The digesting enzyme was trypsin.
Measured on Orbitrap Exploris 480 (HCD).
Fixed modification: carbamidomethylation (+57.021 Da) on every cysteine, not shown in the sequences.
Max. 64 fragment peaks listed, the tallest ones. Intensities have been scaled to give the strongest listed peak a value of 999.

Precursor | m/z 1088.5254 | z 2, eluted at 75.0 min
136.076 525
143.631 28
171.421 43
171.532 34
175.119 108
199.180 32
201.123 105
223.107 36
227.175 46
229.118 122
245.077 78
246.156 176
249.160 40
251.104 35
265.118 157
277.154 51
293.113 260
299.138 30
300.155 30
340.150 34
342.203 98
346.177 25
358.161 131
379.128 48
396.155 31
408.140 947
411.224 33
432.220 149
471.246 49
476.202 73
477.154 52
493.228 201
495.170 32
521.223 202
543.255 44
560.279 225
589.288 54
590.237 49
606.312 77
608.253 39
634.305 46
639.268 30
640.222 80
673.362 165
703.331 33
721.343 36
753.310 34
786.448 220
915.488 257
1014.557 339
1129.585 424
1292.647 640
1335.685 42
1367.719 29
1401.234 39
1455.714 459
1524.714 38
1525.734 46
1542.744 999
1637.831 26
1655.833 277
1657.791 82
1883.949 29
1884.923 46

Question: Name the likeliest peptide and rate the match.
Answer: YEDLLSYYDVELIQGEAR (prob. 0.99)

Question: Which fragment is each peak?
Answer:
136.076	imm(Y)
175.119	y1
199.180	int. LL-CO
201.123	int. LS
223.107	int. SY-CO
227.175	int. LL
229.118	int. DL
245.077	int. ED
246.156	y2
251.104	int. SY
265.118	a2
293.113	b2
340.150	int. EDL-H2O
342.203	int. DLL
358.161	int. EDL
408.140	b3
432.220	y4
471.246	int. EDLL
493.228	a4
521.223	b4
543.255	y5-NH3
560.279	y5
606.312	a5
634.305	b5
673.362	y6
703.331	b6-H2O
721.343	b6
786.448	y7
915.488	y8
1014.557	y9
1129.585	y10
1292.647	y11
1455.714	y12
1542.744	y13
1655.833	y14
1883.949	y16

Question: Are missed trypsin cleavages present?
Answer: No, none.

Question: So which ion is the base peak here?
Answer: Peak at m/z 1542.744, assigned y13: the last 13 residues (SYYDVELIQGEAR), charge 1+.

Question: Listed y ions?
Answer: y1, y2, y4, y5, y6, y7, y8, y9, y10, y11, y12, y13, y14 and y16.

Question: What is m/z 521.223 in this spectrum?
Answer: For m/z 521.223, the assignment is b4: the first 4 residues (YEDL), charge 1+.